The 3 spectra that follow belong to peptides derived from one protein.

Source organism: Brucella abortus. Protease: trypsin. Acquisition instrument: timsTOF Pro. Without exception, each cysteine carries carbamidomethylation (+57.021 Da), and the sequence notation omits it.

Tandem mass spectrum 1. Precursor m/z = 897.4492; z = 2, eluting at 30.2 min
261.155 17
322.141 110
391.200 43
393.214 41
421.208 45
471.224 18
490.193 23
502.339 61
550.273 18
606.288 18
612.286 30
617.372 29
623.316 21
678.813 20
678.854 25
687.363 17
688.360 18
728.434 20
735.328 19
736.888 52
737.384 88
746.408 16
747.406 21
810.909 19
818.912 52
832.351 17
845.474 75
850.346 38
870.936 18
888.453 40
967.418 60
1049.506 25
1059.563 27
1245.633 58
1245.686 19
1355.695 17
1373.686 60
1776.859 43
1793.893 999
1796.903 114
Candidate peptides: {"SAYVQGEDVVEDLKNK": "very high"}
Marked peaks: 261.155 = y2, 322.141 = b3, 391.200 = int(YVQ), 393.214 = a4, 421.208 = b4, 502.339 = y4, 606.288 = b6, 617.372 = y5, 623.316 = y11(2+), 735.328 = b7, 736.888 = y13(2+), 737.384 = y13(2+) 13C, 746.408 = y6, 832.351 = b8-H2O, 845.474 = y7, 850.346 = b8, 888.453 = p-H2O(2+), 1059.563 = y9, 1245.633 = y11, 1355.695 = y12-H2O, 1373.686 = y12, 1793.893 = p

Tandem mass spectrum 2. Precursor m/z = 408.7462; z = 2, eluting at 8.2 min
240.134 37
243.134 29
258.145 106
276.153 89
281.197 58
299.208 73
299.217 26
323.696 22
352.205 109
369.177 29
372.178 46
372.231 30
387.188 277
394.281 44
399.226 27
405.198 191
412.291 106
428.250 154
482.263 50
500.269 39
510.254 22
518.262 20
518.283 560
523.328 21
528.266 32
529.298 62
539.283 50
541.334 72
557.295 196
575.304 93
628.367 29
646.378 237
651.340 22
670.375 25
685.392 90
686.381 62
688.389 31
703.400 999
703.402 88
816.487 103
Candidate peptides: {"LGKLEEK": "very high"}
Marked peaks: 243.134 = int(LE), 258.145 = y2-H2O, 276.153 = y2, 281.197 = b3-H2O, 299.208 = b3, 323.696 = y5(2+), 352.205 = y6(2+), 372.178 = int(LEE), 387.188 = y3-H2O, 394.281 = b4-H2O, 405.198 = y3, 412.291 = b4, 428.250 = int(GKLE), 500.269 = y4-H2O, 518.283 = y4, 523.328 = b5-H2O, 541.334 = b5, 628.367 = y5-H2O, 646.378 = y5, 670.375 = b6, 685.392 = y6-H2O, 686.381 = y6-NH3, 703.400 = y6, 816.487 = p

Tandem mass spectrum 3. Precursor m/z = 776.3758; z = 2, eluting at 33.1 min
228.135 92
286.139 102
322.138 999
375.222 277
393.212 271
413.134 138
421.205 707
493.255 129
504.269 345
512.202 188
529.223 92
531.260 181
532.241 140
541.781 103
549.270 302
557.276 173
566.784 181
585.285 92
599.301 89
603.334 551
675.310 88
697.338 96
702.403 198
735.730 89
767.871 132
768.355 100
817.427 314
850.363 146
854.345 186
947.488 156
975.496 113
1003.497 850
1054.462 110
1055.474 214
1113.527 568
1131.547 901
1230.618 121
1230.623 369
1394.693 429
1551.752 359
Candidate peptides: {"SAYVQGEDVVEDLK": "high"}
Marked peaks: 228.135 = int(VQ), 322.138 = b3, 375.222 = y3, 393.212 = a4, 421.205 = b4, 493.255 = y9-H2O(2+), 504.269 = y4, 531.260 = b5-H2O, 532.241 = b5-NH3, 549.270 = b5, 557.276 = y10-H2O(2+), 603.334 = y5, 697.338 = y12(2+), 702.403 = y6, 767.871 = p-NH3(2+), 817.427 = y7, 850.363 = b8, 1003.497 = y9, 1113.527 = y10-H2O, 1131.547 = y10, 1230.623 = y11, 1551.752 = p

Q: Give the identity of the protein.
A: DUF883 domain-containing protein (BruAb1_1648, Q57BL6).

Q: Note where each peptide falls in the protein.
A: LGKLEEK (8-14), SAYVQGEDVVEDLK (66-79), SAYVQGEDVVEDLKNK (66-81).

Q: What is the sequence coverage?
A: 23 of the 117 residues, or 20%.